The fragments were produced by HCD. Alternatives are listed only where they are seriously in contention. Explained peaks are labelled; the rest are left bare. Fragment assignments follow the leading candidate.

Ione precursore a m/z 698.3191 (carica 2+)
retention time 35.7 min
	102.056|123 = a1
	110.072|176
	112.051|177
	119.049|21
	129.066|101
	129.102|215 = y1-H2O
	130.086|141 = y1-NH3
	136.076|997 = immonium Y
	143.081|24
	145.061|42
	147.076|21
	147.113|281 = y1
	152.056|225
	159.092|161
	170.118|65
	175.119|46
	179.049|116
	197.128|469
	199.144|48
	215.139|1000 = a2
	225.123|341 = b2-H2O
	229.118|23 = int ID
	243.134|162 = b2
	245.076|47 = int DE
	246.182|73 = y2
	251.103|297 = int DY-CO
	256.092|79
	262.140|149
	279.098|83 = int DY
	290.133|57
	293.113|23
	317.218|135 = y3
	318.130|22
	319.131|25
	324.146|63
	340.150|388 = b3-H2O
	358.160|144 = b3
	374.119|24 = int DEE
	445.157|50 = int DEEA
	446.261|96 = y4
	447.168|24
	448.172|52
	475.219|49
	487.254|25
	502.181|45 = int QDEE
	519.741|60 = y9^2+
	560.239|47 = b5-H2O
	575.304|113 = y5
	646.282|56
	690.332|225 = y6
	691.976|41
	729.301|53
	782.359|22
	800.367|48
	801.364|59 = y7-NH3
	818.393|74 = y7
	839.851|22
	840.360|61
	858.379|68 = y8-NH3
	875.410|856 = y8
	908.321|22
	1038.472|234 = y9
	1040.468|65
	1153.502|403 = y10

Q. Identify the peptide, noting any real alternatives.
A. EIDYGQDEEAVK
Confidence: 0.99
Not ruled out: n/a

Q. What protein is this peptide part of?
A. Poly [ADP-ribose] polymerase 1 (PARP1, P09874), residues 642 to 653.

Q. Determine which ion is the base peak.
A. The peak at m/z 215.139 is the ion a2, which here means the first 2 residues (EI), charge 1+, minus CO.

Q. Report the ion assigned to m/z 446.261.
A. The peak at m/z 446.261 is the ion y4, which here means the last 4 residues (EAVK), charge 1+.